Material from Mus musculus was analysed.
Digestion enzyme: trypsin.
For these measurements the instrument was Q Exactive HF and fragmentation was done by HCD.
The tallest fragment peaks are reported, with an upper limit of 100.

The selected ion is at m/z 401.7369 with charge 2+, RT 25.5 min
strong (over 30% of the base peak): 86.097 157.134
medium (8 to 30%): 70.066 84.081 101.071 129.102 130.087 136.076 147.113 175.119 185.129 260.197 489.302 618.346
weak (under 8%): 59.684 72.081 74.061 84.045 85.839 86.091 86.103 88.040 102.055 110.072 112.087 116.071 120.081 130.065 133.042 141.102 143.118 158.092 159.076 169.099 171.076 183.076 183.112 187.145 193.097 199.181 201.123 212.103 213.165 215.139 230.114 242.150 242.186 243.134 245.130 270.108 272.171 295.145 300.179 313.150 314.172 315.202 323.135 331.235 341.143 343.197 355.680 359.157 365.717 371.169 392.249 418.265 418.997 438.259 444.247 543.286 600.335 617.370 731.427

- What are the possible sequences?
  ALEQTLK [near certain, 99%]

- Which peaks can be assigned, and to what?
  147.113: y1 | 260.197: y2 | 489.302: y4 | 618.346: y5 | 731.427: y6 | 185.129: b2 | 314.172: b3 | 129.102: y1-H2O | 130.087: y1-NH3 | 242.186: y2-H2O | 600.335: y5-H2O | 157.134: a2 | 187.145: int TL-CO | 212.103: int QT-H2O | 215.139: int TL | 230.114: int QT | 243.134: int LE | 341.143: int EQT-H2O | 343.197: int QTL | 359.157: int EQT | 74.061: immonium T | 84.045: immonium E-H2O | 84.081: immonium K-NH3 | 86.097: immonium L/I | 101.071: immonium Q | 102.055: immonium E